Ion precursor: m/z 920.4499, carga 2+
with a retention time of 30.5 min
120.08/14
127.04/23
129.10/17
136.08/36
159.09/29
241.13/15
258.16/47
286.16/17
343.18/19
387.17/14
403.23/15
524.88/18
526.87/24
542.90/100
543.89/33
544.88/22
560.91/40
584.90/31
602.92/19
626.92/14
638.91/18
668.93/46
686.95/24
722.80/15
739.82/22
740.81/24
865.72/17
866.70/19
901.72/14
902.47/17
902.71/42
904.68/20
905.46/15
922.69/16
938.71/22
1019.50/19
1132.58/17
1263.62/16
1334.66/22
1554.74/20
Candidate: WVGYAMLNAEEAGITSK, 90%
Mods: none; Formula: C82H126N20O26S; Calculated monoisotopic mass: 1838.8873 Da; Mass error: -1.1 ppm; Cleavages seen: 7 of 16; Neutral mass: 1838.885 Da
Ion assignments: 258.16 is a2 | 136.08 is imm(Y) | 159.09 is imm(W) | 1334.66 is y13 | 1554.74 is y15 | 343.18 is b3 | 1019.50 is y10 | 286.16 is b2 | 1132.58 is y11 | 129.10 is y1-H2O | 1263.62 is y12 | 905.46 is y9

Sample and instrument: Digestion enzyme: trypsin. Note that the data were acquired on Orbitrap Exploris 480 with HCD fragmentation.